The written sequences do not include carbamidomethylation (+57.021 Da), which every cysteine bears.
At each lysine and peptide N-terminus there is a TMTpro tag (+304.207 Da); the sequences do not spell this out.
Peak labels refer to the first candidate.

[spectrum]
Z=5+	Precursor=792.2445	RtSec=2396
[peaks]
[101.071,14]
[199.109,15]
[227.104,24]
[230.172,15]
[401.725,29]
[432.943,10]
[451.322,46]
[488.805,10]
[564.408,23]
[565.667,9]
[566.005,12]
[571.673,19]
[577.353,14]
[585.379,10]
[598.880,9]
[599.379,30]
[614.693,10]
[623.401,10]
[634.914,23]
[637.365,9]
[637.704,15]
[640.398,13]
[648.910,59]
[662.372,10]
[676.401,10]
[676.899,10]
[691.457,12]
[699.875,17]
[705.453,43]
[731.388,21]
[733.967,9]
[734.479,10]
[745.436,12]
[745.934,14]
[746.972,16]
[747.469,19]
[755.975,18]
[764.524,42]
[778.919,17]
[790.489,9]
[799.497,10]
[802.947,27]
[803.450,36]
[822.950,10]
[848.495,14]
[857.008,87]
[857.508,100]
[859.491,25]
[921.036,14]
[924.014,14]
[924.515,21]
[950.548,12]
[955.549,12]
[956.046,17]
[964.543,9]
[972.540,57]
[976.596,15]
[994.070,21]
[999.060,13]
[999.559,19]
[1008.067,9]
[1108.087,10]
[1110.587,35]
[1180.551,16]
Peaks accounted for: 101.071 imm. Q; 199.109 internal PT; 227.104 internal PE; 432.943 b9^3; 451.322 y1; 564.408 y2; 571.673 b13^3; 599.379 b8^2; 640.398 b9-NH3^2; 648.910 b9^2; 705.453 b10^2; 746.972 b11-H2O^2; 747.469 b11-NH3^2; 755.975 b11^2; 764.524 y4; 790.489 b12-H2O^2; 799.497 b12^2; 848.495 b13-NH3^2; 857.008 b13^2; 857.508 b13^2 isotope; 921.036 b14^2; 955.549 b15-H2O^2; 956.046 b15-NH3^2; 999.060 b16-H2O^2; 999.559 b16-NH3^2; 1008.067 b16^2
First choice: RRPTPATLVLTSDQSSPEIDEDRIPNSLLK, high, 90%
Monoisotopic mass: 3956.1828 Da
Mass error: +0.8 ppm
Matched intensity: 53%
Backbone bonds with an ion: 11 of 29
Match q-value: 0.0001
From protein: Protein phosphatase 1 regulatory subunit 1A (Ppp1r1a, Q9ERT9)
Position in protein: 32-61
Species: Mus musculus
Order taken from the database: R1-L8, P17-N26, S27-L28

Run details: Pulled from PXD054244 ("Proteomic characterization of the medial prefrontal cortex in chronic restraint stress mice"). Origin (species): Mus musculus. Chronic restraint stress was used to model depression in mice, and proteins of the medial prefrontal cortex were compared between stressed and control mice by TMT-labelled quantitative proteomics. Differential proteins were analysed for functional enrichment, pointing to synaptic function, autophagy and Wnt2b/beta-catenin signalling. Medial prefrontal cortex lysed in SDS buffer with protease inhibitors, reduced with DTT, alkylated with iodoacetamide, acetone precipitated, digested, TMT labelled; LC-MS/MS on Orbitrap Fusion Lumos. Sample conditions: material: medial prefrontal cortex. Protein digestion was performed with trypsin. Acquired on Orbitrap Fusion Lumos.